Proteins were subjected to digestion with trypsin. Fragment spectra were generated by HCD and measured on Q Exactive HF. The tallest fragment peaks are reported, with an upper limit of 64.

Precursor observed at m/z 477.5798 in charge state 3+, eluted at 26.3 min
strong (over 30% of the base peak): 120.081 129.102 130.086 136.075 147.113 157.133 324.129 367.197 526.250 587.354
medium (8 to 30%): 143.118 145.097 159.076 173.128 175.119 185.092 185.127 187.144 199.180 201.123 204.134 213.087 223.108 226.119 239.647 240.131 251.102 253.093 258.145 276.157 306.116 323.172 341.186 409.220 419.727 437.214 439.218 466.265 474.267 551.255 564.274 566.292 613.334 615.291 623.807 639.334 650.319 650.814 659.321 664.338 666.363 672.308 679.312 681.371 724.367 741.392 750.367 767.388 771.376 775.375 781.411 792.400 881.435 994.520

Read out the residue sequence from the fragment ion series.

The precursor at m/z 477.5798, charge 3+, has a neutral mass of 1429.718 Da.

We read the y series from the C-terminus, starting from water plus a proton (19.018):
y1 147.113: +128.095 = K
y2 276.157: +129.044 = E
y3 439.218: +163.061 = Y
y4 526.250: +87.032 = S
y5 639.334: +113.084 = L/I
y6 767.388: +128.054 = Q
y7 881.435: +114.047 = N
y8 994.520: +113.085 = L/I
Mass difference, last y ion to MH+: 436.20 = unidentified residues

b series from the N-terminal end, starting value H+ (1.007):
b2 185.127: +184.120 = a mass that would fit A + L/I
b4 437.214: +252.087 = a mass that would fit D + H
b6 664.338: +227.124 = a mass that would fit A + R, or L/I + N, or Q + V
b7 792.400: +128.062 = Q

Putting the steps together: [184.120][252.087]LNQLSYEK. This is not a full sequence. L stands for leucine or isoleucine, which have the same mass.

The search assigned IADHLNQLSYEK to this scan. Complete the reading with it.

The gap of 184.120 is IA, calculated 184.121.
The gap of 252.087 is DH, calculated 252.086.
Peptide mass: 1429.720 Da (calculated).

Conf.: 99%
Peak assignments: y1-H2O at 129.102, y1-NH3 at 130.086, immonium Y at 136.075, y1 at 147.113, a2 at 157.133, int LS-CO at 173.128, b2 at 185.127, int LS at 201.123, int SY-CO at 223.108, int SY at 251.102, int DH at 253.093, y2-H2O at 258.145, y2 at 276.157, int ADH at 324.129, a4 at 409.220, b4 at 437.214, y3 at 439.218, y4 at 526.250, y9^2 at 566.292, y10-NH3^2 at 615.291, y10^2 at 623.807, y5 at 639.334, y11-H2O^2 at 650.319, y11-NH3^2 at 650.814, y11^2 at 659.321, b6 at 664.338, y6-NH3 at 750.367, y6 at 767.388, b7-NH3 at 775.375, b7 at 792.400, y7 at 881.435, y8 at 994.520